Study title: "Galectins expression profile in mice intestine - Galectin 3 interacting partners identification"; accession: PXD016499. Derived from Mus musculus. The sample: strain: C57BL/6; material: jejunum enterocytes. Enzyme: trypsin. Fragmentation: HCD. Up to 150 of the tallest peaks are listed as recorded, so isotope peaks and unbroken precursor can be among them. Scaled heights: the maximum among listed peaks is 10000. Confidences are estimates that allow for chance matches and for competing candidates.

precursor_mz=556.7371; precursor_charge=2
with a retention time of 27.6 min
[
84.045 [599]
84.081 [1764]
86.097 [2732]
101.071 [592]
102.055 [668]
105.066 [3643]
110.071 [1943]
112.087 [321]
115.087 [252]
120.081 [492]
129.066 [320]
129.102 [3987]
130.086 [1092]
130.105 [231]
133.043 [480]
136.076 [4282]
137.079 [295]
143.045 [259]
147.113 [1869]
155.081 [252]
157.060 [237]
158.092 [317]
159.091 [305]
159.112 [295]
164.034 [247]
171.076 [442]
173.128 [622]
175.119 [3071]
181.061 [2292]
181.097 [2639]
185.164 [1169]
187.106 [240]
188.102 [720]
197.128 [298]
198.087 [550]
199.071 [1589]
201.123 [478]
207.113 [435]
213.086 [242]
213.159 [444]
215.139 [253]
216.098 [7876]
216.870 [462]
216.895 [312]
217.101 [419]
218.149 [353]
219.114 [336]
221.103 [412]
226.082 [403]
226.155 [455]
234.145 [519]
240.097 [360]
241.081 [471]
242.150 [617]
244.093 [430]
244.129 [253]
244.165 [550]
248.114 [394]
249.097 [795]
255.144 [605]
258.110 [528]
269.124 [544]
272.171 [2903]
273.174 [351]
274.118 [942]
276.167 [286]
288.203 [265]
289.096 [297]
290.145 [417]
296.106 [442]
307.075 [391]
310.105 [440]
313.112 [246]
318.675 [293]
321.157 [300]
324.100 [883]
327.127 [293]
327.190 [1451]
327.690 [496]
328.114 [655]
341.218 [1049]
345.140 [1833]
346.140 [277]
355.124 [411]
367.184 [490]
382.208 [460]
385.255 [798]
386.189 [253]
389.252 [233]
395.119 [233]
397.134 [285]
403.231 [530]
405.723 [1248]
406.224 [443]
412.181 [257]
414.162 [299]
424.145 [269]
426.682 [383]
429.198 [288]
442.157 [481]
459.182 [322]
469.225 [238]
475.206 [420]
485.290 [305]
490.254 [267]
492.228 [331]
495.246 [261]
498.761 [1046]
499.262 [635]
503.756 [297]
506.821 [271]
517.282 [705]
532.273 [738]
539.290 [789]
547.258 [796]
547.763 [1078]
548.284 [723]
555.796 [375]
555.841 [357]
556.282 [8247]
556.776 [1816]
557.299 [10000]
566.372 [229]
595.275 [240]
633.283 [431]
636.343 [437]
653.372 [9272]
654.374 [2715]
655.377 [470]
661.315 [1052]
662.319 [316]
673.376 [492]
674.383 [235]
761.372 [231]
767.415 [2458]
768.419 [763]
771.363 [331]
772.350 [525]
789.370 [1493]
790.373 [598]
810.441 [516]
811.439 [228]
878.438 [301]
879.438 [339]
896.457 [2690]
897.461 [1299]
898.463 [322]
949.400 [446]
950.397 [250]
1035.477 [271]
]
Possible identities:
#1 YC[+57.0215]QEELDR (very high)
Mods: carbamidomethylation on C2 | Formula: C45H69N13O18S | Monoisotopic mass: 1111.4604 Da | Precursor mass error: -0.7 ppm | Explained intensity: 16% | Bonds covered: 7 of 7 | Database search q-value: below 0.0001
Identified fragments:
immonium Y	136.076
y1	175.119
immonium L/I	86.097
y6	789.370
y5	661.315
b2	324.100
y4	532.273
immonium E	102.055
immonium E-H2O	84.045
y6 13C	790.373
immonium Q	101.071
y3	403.231
y6-NH3	772.350
immonium C(cam)	133.043
y7	949.400
a2	296.106
y7²⁺	475.206
y2	290.145
y6-H2O	771.363
immonium R-NH3	112.087
y1-NH3	158.092
y5 13C	662.319
immonium Y 13C	137.079
y6-H2O²⁺	386.189
y7 13C	950.397
Further peaks fit a co-eluting peptide: DWHRPC[+57.0215]LK/2 at m/z 556.28, with y1 147.113, y4 517.282, b4 595.275, y5 673.376, y6 810.441